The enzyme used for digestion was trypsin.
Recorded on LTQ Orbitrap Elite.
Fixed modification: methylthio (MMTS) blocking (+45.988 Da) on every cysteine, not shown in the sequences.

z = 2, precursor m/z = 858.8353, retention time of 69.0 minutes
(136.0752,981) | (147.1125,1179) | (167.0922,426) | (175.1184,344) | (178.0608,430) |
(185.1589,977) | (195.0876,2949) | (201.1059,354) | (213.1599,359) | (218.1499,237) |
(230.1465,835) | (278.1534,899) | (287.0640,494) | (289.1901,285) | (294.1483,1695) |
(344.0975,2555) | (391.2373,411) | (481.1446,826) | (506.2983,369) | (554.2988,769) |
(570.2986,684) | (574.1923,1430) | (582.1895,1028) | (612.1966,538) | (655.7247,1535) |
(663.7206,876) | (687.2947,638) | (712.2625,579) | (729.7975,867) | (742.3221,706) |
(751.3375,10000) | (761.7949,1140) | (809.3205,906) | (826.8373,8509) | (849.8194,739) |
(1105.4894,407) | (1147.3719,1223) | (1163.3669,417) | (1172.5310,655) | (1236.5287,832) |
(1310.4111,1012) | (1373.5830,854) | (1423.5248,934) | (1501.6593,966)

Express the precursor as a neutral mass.
Neutral mass: 1715.656 Da; formula: (m/z − 1.00728) × 2.

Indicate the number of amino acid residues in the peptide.
13 residues.

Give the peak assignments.
- y1+, 147.11
- y2+, 294.15
- y4+, 570.30
- y8+, 1105.49
- y9+, 1236.53
- y10+, 1373.58
- y10++, 687.29
- y11++, 761.79
- b2+, 195.09
- b4+, 481.14
- b9+, 1147.37
- b9++, 574.19
- b10++, 655.72
- b11+, 1423.52
- b11++, 712.26
- y4-CH4SO+, 506.30
- y9-CH4SO+, 1172.53
- y11-CH4SO++, 729.80
- a2+, 167.09
- prec-CH4SO++, 826.84
- Imm-Y, 136.08

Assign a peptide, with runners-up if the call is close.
{"GHCHMENYEYLM[+15.9949]K": 0.98}